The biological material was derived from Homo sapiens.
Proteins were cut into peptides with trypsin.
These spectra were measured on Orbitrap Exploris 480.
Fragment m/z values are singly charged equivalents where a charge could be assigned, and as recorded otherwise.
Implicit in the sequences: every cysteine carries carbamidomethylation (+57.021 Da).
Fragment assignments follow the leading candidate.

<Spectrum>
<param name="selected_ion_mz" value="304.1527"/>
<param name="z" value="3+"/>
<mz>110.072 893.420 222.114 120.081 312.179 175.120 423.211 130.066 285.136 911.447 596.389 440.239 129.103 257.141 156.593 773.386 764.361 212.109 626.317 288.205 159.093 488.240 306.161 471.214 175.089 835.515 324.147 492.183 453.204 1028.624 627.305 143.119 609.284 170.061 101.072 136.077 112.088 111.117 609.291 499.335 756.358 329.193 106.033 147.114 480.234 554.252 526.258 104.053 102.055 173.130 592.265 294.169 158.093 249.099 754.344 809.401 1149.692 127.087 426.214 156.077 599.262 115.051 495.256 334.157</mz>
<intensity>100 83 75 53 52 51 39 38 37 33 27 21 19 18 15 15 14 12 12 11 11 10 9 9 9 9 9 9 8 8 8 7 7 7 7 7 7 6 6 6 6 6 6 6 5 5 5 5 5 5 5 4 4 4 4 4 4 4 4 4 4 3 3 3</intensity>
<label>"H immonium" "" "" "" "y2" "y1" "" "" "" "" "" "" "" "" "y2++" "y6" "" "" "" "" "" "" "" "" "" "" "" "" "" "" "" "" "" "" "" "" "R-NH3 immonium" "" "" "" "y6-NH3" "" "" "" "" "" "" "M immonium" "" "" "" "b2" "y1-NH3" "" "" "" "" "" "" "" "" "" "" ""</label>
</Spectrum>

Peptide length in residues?
Peptide length = 7 residues.

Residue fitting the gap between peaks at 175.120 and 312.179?
The spacing of 137.059 matches histidine (H), whose residue mass is 137.059.

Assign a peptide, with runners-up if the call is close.
* HRM[Oxidation]GTHR (0.95)

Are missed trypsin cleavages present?
1 (after R2).

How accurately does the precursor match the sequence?
The expected m/z is 304.1523, making the error +1.2 ppm.

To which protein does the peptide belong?
Isoform 5 of Exonuclease mut-7 homolog (EXD3, Q8N9H8-5), residues 16 to 22.